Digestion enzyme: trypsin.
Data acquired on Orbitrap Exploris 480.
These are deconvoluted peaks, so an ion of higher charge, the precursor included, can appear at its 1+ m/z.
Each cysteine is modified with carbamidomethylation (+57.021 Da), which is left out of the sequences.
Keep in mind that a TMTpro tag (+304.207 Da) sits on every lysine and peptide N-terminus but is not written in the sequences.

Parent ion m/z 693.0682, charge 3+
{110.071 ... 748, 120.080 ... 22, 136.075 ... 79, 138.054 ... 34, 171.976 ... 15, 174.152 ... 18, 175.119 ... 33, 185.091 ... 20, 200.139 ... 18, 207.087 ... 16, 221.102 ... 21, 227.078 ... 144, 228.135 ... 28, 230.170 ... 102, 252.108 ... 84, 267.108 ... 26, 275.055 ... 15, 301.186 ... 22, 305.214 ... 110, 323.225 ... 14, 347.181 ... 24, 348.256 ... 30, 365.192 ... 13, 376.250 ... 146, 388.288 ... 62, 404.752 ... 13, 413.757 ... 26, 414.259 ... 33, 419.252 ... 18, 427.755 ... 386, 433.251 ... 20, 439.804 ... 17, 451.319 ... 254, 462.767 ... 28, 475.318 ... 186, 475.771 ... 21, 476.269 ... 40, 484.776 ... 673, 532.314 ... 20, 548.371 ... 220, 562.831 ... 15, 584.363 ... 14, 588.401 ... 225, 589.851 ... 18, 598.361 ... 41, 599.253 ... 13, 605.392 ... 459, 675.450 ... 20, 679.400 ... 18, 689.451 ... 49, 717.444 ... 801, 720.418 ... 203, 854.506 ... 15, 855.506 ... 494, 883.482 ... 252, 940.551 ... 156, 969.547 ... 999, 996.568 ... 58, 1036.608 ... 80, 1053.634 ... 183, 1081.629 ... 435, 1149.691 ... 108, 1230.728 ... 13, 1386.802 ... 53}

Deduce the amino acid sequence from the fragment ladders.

Precursor at m/z 693.0682 and 3+, hence neutral mass 2076.183 Da.

For the y series, read from the C-terminus and start from water plus a proton (19.018):
y1 451.319: +432.301 = K(+304.21)
y2 548.371: +97.052 = P
y3 605.392: +57.021 = G
y4 720.418: +115.026 = D
y5 883.482: +163.064 = Y
y6 996.568: +113.086 = L/I
Step from the last y ion to MH+: 1080.62 = a gap that this step does not resolve

b ions read from the N-terminal end; the starting point is a proton (1.007):
b1 376.250: +375.243 = A with the terminal +304.21
b2 475.318: +99.068 = V
b3 588.401: +113.083 = L/I
b4 717.444: +129.043 = E
b5 854.506: +137.062 = H
b7 1081.629: +227.123 = a gap that fits A + R, or L/I + N, or Q + V (order open)

Combined: AVLEH<gap 227.123>LYDGPK. These steps give only the mass of each gap. Mass does not tell L from I, so L stands for either.

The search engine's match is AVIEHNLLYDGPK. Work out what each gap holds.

- NL: calculated 227.127, observed 227.123
Peptide mass: 2076.186 Da (calculated).

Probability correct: 0.99
Ions assigned: 717.444 [b4]; 110.071 [imm. H]; 484.776 [b6^2]; 605.392 [y3]; 1081.629 [b7]; 427.755 [b5^2]; 451.319 [y1]; 883.482 [y5]; 588.401 [b3]; 548.371 [y2]; 720.418 [y4]; 475.318 [b2]; 1053.634 [a7]; 376.250 [b1]; 305.214 [tag ion]; 252.108 [int. HN]; 136.075 [imm. Y]; 996.568 [y6]; 689.451 [a4]; 348.256 [a1]; 228.135 [int. NL]; 267.108 [int. EH]; 475.771 [b6-H2O^2]; 532.314 [b7-H2O^2]; 200.139 [int. NL-CO]; 854.506 [b5]; 365.192 [int. HNL]